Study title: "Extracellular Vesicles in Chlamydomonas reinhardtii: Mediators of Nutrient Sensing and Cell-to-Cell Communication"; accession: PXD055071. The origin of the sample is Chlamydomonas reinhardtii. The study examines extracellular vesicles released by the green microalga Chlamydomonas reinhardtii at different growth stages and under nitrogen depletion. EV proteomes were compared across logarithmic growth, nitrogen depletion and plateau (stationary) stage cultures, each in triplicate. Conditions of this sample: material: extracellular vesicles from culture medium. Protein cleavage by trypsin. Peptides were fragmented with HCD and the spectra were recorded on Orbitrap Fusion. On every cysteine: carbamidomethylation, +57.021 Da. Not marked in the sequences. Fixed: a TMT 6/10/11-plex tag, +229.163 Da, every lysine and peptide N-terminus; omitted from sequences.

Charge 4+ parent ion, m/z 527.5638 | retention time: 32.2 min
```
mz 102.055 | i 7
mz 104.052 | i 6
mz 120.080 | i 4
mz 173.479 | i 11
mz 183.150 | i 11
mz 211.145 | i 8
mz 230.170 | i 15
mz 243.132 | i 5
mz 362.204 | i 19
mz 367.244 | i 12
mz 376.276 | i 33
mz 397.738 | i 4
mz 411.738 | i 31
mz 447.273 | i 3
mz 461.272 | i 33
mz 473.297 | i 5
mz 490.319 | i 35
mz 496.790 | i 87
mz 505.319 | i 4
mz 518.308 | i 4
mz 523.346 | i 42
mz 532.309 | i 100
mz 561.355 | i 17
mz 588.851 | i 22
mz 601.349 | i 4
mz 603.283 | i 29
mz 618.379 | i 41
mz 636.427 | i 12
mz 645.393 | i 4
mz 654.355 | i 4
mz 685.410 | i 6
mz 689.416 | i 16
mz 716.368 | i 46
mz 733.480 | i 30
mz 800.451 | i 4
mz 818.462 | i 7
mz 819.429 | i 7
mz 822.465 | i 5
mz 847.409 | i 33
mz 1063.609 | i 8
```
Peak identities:
ion	m/z
y1	376.276
y2	490.319
y3	561.355
y4	618.379
y5	689.416
y6	818.462
b5^2	362.204
b6	822.465
b6^2	411.738
b7^2	461.272
b8^2	496.790
b9	1063.609
b9^2	532.309
b10^2	588.851
b11^2	645.393
y2-NH3	473.297
y4-NH3	601.349
y6-H2O	800.451
internal-LE	243.132
imm(E)	102.055
tag ion	230.170
Putative peptide: AGHVEVVAALLEAGANK
Chance of being right: 0.99
Alternative assignments: nothing close
PTMs: only the fixed ones; Formula: C88[13C]8H161N23[15N]2O27; Monoisotopic mass: 2106.2203 Da; Error: +2.8 ppm; Explained intensity: 64%; Bonds covered: 12 of 16; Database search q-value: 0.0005; From protein: Uncharacterized protein (CHLRE_11g482001v5, A0A2K3D8S7); Residues: 962-978; Organism: Chlamydomonas reinhardtii; Neutral mass: 2106.226 Da; Order not shown by the fragments: A1-E5